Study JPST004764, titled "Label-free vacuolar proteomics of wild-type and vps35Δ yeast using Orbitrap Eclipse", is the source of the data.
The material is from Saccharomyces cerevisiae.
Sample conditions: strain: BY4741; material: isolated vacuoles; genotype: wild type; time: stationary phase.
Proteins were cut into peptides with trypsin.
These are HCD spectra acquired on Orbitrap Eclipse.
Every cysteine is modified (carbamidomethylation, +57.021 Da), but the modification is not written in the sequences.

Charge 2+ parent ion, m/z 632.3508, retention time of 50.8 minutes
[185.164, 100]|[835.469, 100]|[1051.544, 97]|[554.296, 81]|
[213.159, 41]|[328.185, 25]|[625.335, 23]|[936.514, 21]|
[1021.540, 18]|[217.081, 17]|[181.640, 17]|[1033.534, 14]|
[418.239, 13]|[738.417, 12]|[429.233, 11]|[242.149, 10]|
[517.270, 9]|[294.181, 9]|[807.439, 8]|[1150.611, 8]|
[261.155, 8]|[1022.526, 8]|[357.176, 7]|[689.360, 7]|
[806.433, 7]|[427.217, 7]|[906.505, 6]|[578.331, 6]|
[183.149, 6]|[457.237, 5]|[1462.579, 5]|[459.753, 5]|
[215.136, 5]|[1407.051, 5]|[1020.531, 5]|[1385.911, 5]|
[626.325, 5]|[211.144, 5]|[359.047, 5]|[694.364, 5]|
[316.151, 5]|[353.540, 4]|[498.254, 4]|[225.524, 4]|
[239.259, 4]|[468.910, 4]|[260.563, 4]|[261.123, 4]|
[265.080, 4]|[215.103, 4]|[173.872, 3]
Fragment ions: 294.181: y2+ | 554.296: y4+ | 625.335: y5+ | 738.417: y6+ | 835.469: y7+ | 418.239: y7++ | 936.514: y8+ | 1051.544: y9+ | 1150.611: y10+ | 213.159: b2+ | 328.185: b3+ | 429.233: b4+ | 459.753: y8-H2O++ | 1033.534: y9-H2O+ | 517.270: y9-H2O++ | 185.164: a2+ | 183.149: int(PL-CO) | 211.144: int(PL) | 215.103: int(VD) | 217.081: int(DT) | 261.123: int(PY) | 316.151: int(VDT) | 427.217: int(DTPL) | 689.360: int(PLAPYF)
Hits:
- LVDTPLAPYFK	0.99
Monoisotopic mass: 1262.6911 Da
Precursor mass error: -3.2 ppm
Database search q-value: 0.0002
Observed mass: 1262.687 Da
Residues the ladder does not order: P8-Y9, F10-K11